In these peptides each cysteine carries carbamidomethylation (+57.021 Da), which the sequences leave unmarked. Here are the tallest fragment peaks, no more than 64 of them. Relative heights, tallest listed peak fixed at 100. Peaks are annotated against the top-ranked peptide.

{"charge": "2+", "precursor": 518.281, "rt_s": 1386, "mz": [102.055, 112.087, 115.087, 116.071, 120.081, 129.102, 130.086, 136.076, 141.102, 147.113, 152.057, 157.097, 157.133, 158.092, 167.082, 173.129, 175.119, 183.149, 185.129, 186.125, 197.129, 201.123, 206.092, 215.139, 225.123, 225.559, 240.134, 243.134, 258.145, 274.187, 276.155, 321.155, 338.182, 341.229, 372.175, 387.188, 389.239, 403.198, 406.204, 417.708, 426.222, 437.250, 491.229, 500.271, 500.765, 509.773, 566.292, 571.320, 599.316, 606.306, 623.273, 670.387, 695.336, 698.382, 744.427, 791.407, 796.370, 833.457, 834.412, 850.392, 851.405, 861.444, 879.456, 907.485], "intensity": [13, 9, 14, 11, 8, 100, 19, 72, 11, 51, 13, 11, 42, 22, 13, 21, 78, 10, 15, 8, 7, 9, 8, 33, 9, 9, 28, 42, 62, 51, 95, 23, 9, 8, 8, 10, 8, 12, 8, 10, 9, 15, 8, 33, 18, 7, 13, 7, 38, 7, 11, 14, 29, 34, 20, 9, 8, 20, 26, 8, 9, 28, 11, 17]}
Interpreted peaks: 175.119 is y1 +R | 338.182 is y2 +Y | 437.250 is y3 +V | 566.292 is y4 +E | 695.336 is y5 +E | 426.222 is y6 2+ +R | 185.129 is b2 +AL | 341.229 is b3 +R | 599.316 is b5 +EE | 698.382 is b6 +V | 861.444 is b7 +Y | 158.092 is y1-NH3 | 321.155 is y2-NH3 | 834.412 is y6-NH3 | 417.708 is y6-NH3 2+ | 157.133 is a2 | 571.320 is a5 | 670.387 is a6 | 833.457 is a7 | 509.773 is parent-NH3 2+ | 102.055 is Imm-E | 112.087 is Imm-R-NH3 | 136.076 is Imm-Y
Matches:
1. ALREEVYR (firm)
Neutral mass: 1034.547 Da

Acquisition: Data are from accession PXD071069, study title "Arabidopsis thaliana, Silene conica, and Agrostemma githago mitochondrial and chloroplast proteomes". Percoll-gradient chloroplasts from rosette leaves; lysis with PreOmics iST buffer, S-trap trypsin digestion; nanoLC (EASY-nLC 1200, Aurora 25 cm C18, 160 min gradient) on Q Exactive HF, positive ESI, data-dependent top-12 MS/MS; label-free quantification. The sample: organism: Arabidopsis thaliana; strain: Col-0; material: purified chloroplasts from rosette leaves; time: about 9 weeks after sowing; medium: potting mix, short day (10 h light); extract: PreOmics iST lysis, S-trap tryptic digest. Cleavage enzyme: trypsin. Spectra from Q Exactive HF, fragmentation method HCD.